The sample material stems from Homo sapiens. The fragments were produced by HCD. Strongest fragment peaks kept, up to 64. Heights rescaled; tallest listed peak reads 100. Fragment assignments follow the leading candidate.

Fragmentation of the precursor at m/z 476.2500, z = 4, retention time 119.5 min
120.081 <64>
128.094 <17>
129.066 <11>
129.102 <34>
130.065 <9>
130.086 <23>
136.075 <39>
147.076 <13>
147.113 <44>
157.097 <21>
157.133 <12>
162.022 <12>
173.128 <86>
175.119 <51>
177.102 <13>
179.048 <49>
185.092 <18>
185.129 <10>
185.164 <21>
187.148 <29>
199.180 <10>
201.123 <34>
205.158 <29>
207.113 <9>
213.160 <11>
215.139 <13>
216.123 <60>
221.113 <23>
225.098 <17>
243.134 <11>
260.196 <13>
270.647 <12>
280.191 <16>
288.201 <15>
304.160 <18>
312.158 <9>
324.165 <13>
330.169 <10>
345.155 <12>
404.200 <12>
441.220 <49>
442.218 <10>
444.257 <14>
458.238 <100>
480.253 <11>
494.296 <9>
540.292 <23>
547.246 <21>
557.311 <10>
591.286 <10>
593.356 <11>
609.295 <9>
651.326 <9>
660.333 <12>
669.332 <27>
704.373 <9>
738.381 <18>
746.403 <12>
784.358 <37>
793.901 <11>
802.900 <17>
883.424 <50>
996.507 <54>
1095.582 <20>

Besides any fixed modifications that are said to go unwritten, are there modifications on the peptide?
None.

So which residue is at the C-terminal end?
R, that is, arginine.

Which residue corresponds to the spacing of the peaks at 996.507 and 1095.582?
Gap: 99.075 | Match: valine (V) | Residue mass: 99.068

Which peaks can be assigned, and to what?
175.119 [y1+], 304.160 [y2+], 441.220 [y3+], 221.113 [y3++], 540.292 [y4+], 270.647 [y4++], 669.332 [y5+], 784.358 [y6+], 883.424 [y7+], 442.218 [y7++], 996.507 [y8+], 1095.582 [y9+], 660.333 [y11++], 738.381 [y13++], 802.900 [y14++], 185.092 [b2+], 404.200 [b8++], 651.326 [y5-H2O+], 793.901 [y14-H2O++], 157.097 [a2+], 324.165 [internal VSH]

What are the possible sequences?
PSLEGVSHVIVDEVHER (good, 90%)

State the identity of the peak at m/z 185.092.
Ion b2+ is the peak at m/z 185.092: the first 2 residues (PS), charge 1+.

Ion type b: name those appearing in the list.
b2 and b8.

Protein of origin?
ATP-dependent RNA helicase DHX30 (DHX30, Q7L2E3), residues 548 to 564.

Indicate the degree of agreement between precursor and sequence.
Compared with the calculated m/z (476.2483), the error amounts to +3.5 ppm.